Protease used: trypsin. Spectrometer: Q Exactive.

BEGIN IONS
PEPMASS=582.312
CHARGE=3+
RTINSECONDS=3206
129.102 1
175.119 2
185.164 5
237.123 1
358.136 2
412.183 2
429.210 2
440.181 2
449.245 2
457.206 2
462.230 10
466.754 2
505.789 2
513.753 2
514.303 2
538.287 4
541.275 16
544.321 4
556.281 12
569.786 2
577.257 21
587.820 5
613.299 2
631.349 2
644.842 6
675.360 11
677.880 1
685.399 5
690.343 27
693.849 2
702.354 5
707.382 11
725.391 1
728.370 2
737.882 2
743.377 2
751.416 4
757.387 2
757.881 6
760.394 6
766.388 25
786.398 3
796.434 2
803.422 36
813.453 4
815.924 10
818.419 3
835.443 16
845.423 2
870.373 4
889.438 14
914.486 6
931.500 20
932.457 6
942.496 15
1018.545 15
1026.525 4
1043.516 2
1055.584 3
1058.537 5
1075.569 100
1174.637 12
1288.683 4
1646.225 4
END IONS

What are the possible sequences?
{"SRKIAEQELLDASER": "99%"}

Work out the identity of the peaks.
175.119 -> y1 | 462.230 -> y4 | 577.257 -> y5 | 690.343 -> y6 | 803.422 -> y7 | 932.457 -> y8 | 685.399 -> b6 | 813.453 -> b7 | 942.496 -> b8 | 1055.584 -> b9 | 677.880 -> b12^2+ | 786.398 -> y7-NH3 | 1043.516 -> y9-NH3 | 796.434 -> b7-NH3

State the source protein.
Myosin-2 (Myh2, G3UW82), residues 1705 to 1719; the same sequence is also encoded elsewhere (other genes: 2).